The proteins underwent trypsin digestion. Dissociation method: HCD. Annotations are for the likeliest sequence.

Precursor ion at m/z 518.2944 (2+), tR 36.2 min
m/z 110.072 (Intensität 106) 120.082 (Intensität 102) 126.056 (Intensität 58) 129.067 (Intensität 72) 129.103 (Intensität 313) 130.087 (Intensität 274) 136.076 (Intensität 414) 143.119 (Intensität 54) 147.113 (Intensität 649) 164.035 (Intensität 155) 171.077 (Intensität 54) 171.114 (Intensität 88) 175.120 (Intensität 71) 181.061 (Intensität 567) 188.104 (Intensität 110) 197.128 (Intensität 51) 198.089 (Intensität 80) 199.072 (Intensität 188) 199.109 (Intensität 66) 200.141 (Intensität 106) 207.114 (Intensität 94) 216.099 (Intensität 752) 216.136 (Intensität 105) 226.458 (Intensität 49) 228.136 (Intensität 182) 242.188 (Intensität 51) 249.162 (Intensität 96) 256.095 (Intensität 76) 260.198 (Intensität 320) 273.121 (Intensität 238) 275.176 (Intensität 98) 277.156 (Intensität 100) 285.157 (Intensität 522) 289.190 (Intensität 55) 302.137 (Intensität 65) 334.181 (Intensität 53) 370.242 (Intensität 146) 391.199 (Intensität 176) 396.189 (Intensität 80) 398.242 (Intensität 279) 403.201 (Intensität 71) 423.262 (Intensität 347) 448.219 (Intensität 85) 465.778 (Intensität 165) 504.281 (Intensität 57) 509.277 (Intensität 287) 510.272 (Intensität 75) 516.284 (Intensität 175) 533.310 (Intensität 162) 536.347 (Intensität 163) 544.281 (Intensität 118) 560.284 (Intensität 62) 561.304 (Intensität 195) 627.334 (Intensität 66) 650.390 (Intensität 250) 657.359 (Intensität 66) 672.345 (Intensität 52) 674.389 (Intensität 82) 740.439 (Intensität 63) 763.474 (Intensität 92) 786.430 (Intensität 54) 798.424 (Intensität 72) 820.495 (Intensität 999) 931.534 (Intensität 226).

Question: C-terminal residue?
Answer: Residue: lysine (K).

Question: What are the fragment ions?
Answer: y1 at 147.113, y2 at 260.198, y3 at 423.262, y4 at 536.347, y5 at 650.390, y6 at 763.474, y7 at 820.495, b2 at 216.099, b3 at 273.121, y1-18 at 129.103, y1-17 at 130.087, y2-18 at 242.188, y8-17 at 931.534, b2-18 at 198.089, b2-17 at 199.072, b3-17 at 256.095, a2 at 188.104, internal-GL-28 at 143.119, internal-GL at 171.114, internal-LN-28 at 200.141, internal-LN at 228.136, internal-LY-28 at 249.162, internal-LY at 277.156, internal-GLN at 285.157, internal-NLY at 391.199, internal-GLNL at 398.242, internal-LNLY at 504.281, imm. Y at 136.076

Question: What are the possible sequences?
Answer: SQGLNLYIK
How sure: very high, 99%